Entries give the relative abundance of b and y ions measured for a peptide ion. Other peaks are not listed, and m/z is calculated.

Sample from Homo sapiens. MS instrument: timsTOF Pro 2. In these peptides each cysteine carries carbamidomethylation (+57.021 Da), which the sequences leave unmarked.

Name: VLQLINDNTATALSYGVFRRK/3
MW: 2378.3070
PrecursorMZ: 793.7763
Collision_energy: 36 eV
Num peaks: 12
213.160 367 b2+
341.218 350 b3+
454.302 316 b4+
506.788 658 y8++
567.386 413 b5+
681.429 97 b6+
792.436 299 y14++
796.456 573 b7+
906.971 999 y16++
963.513 885 y17++
1020.055 333 y18++
1084.085 447 y19++

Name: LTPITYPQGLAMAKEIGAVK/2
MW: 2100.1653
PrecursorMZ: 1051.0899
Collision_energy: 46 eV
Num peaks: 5
374.240 300 y4+
425.276 751 b4+
946.539 428 y9+
1155.641 999 b11+
1412.793 248 y14+

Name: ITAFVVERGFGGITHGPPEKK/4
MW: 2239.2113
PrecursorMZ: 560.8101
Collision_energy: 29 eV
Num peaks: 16
275.208 596 y2+
396.722 668 y7++
447.246 999 y8++
560.809 673 y11++
598.356 441 y5+
655.377 546 y6+
740.905 464 y14++
792.436 441 y7+
793.428 745 b15++
805.426 430 y15++
854.960 480 y16++
893.484 436 y8+
904.494 480 y17++
978.029 640 y18++
1234.658 215 b12+
1448.790 144 b14+

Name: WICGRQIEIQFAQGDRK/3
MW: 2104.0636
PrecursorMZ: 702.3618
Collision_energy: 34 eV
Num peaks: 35
302.164 197 y5++
303.214 414 y2+
411.217 782 y7++
418.241 259 y3+
457.737 321 b7++
460.201 281 b3+
475.246 374 y8++
475.262 999 y4+
517.223 141 b4+
522.258 65 b8++
531.788 281 y9++
578.800 312 b9++
603.321 343 y5+
642.830 509 b10++
652.852 248 y11++
674.358 273 y6+
716.364 214 b11++
716.881 355 y12++
751.882 371 b12++
794.931 388 y13++
801.382 265 b6+
815.912 346 b13++
821.426 414 y7+
823.442 417 y14++
903.457 751 y15++
914.466 217 b7+
949.485 501 y8+
959.999 338 y16++
979.986 349 b16++
1043.509 129 b8+
1062.569 205 y9+
1156.593 175 b9+
1191.612 160 y10+
1284.652 189 b10+
1431.720 118 b11+

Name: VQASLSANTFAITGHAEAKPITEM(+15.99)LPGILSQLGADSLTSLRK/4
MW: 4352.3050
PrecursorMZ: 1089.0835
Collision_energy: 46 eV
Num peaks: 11
228.134 899 b2+
299.171 949 b3+
386.203 874 b4+
657.357 458 b7+
878.502 924 y17++
990.558 283 y9+
1047.579 999 y10+
1073.083 441 y20++
1090.553 608 b11+
1376.702 807 b27++
1575.845 408 y30++